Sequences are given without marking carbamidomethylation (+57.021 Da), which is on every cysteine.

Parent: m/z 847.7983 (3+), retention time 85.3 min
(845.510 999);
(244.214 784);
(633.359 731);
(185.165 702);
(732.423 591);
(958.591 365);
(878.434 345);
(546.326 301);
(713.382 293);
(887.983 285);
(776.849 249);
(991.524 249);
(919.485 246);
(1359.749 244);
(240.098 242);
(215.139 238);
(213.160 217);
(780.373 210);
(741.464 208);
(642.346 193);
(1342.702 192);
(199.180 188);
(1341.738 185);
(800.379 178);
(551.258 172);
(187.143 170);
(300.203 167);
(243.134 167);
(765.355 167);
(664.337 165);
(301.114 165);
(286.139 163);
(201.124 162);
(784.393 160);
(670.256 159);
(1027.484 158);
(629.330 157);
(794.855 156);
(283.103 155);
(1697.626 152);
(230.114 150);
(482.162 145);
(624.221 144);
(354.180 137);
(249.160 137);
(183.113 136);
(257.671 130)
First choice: VIGSDGLALENIADNTLLVSGTQIK 90%
Modifications: none
Elemental formula: C110H189N29O39
Theoretical neutral mass: 2540.3697 Da
Precursor mass error: +1.3 ppm
Organism: Entamoeba histolytica
Precursor neutral mass: 2540.373 Da
Order not fixed by the main ion series: V1-I2, G3-L7, L9-I12, A13-T16, G21-K25
Fragment matches: 185.165: a2; 187.143: internal TL-CO; 213.160: b2; 215.139: internal TL; 230.114: internal TQ; 243.134: internal LE; 286.139: internal DGL; 301.114: internal ADN; 546.326: y5; 633.359: y6; 642.346: b7; 713.382: b8; 732.423: y7; 845.510: y8; 958.591: y9; 1341.738: y13-H2O; 1359.749: y13

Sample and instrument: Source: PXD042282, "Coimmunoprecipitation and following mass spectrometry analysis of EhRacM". The sample originates from Entamoeba histolytica HM-1:IMSS. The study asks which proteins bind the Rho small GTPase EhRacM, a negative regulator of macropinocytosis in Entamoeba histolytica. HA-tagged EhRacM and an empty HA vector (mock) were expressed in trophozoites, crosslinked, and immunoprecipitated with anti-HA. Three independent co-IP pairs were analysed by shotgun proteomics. The sample: strain: HM-1:IMSS; material: trophozoites; genotype: HA-EhRacM overexpression; treatment: DSP crosslinking; medium: BIS medium; extract: anti-HA co-immunoprecipitation eluate. Proteins were digested with trypsin. Data were collected on Orbitrap Fusion Lumos.